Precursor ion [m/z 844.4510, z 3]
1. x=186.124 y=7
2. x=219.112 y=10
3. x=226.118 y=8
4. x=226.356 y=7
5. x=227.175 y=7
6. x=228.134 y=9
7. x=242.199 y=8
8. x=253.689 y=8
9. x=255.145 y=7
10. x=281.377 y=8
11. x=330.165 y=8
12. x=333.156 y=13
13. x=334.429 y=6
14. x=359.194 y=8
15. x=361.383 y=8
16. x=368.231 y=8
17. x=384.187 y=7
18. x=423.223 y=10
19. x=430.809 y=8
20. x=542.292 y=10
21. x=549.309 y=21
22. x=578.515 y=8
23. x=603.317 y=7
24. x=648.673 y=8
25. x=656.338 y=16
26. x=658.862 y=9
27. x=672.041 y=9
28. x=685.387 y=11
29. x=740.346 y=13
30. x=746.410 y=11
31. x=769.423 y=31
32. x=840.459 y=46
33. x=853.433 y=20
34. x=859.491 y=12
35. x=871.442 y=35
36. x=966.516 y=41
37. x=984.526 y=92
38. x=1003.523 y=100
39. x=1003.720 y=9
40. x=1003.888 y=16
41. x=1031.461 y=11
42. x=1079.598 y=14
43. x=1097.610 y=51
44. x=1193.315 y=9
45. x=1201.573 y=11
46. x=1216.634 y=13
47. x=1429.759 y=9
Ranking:
#1 EPLTTTDLILFANVYALNSSLVH (0.99)
Molecular formula: C116H183N27O36
Calculated mass: 2530.3319 Da
Precursor error: -0.3 ppm
Protein: Methionine--tRNA ligase, cytoplasmic (MES1, P00958)
Species: Saccharomyces cerevisiae
Cleavage: one end was not made by the enzyme
Residues whose order the peaks leave open: E1-L8, F11-A12, N18-S19, V22-H23
What each peak is:
255.145 → y2
368.231 → y3
228.134 → y4²⁺
656.338 → y6
769.423 → y7
840.459 → y8
1003.523 → y9
1216.634 → y11
871.442 → b8
984.526 → b9
1097.610 → b10
1429.759 → b13
423.223 → b4-H2O
740.346 → b7-H2O
853.433 → b8-H2O
966.516 → b9-H2O
1079.598 → b10-H2O
219.112 → FA internal
227.175 → LI internal
330.165 → TDL internal
333.156 → FAN internal

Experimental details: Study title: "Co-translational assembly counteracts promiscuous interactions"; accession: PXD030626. The sample was sourced from Saccharomyces cerevisiae. Sample conditions: material: affinity pull-down eluate. The proteins were cleaved with trypsin. Spectra were acquired on Orbitrap Fusion Lumos. Charge deconvolution was applied to those fragments whose charge was readable.